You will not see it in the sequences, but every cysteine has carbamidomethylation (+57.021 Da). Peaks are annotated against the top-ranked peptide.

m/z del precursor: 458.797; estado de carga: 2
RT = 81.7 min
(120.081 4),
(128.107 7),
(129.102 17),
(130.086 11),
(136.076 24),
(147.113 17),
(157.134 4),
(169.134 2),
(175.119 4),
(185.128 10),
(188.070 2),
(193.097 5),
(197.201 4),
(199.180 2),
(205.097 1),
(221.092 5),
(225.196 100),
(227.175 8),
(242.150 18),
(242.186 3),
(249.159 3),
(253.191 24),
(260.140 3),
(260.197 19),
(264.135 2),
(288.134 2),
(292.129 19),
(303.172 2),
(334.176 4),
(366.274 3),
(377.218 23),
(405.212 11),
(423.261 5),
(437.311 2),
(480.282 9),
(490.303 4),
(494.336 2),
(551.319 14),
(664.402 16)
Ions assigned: 147.113 [y1], 260.197 [y2], 423.261 [y3], 480.282 [y4], 551.319 [y5], 664.402 [y6], 253.191 [b2], 366.274 [b3], 437.311 [b4], 494.336 [b5], 129.102 [y1-H2O], 130.086 [y1-NH3], 242.186 [y2-H2O], 225.196 [a2], 157.134 [internal-IA-CO], 185.128 [internal-IA], 193.097 [internal-GY-CO], 199.180 [internal-II-CO], 221.092 [internal-GY], 227.175 [internal-II], 242.150 [internal-IAG], 292.129 [internal-AGY], 334.176 [internal-GYL], 405.212 [internal-IAGY], 136.076 [immonium Y]
Assignment: [Delta:H(2)C(2)]-LIIAGYLK
Chance of being right: 0.85
Competing matches: -
Modifications: an acetaldehyde adduct on the N-terminus
Intensity explained: 85%
Backbone bonds with an ion: 6 of 7
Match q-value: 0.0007
Organism: Treponema denticola
Measured neutral mass: 915.579 Da
Order taken from the database: L1-I2

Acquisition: The sample was prepared from Treponema denticola ATCC 35405. Recorded for this sample: strain: ATCC 35405. Digestion protease: trypsin. Data were collected on Q Exactive.